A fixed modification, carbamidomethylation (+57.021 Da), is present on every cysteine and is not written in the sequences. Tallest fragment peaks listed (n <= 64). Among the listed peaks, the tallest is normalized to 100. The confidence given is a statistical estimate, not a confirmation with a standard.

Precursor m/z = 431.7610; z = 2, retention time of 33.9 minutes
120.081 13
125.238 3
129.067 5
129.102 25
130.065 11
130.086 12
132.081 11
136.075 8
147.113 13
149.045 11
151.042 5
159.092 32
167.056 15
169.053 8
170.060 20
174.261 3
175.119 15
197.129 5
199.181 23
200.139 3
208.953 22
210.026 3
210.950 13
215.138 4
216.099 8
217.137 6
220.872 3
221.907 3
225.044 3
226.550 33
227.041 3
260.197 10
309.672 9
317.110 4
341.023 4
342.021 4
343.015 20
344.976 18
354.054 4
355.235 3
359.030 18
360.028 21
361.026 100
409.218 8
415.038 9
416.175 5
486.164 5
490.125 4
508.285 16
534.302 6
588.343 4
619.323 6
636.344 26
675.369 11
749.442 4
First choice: LLQVYAR - probable
Modified residues: none; Formula: C40H67N11O10; Calculated mass: 861.5072 Da; Error: +0.2 ppm; Share of listed intensity explained: 17%; Backbone bonds with an ion: 5 of 6; Measured neutral mass: 861.507 Da; Residues whose order the peaks leave open: Y5-A6
Fragment ions:
mz,ion
636.344,y5
199.181,a2
508.285,y4
175.119,y1
409.218,y3
136.075,immonium Y
619.323,y5-NH3
749.442,y6
355.235,b3

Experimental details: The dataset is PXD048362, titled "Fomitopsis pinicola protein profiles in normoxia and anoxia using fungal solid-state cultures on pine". Sample source (organism): Fomitopsis pinicola. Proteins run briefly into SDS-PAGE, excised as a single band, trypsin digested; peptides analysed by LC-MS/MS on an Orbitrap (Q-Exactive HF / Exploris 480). Protease: trypsin. Which instrument? Orbitrap Exploris 480.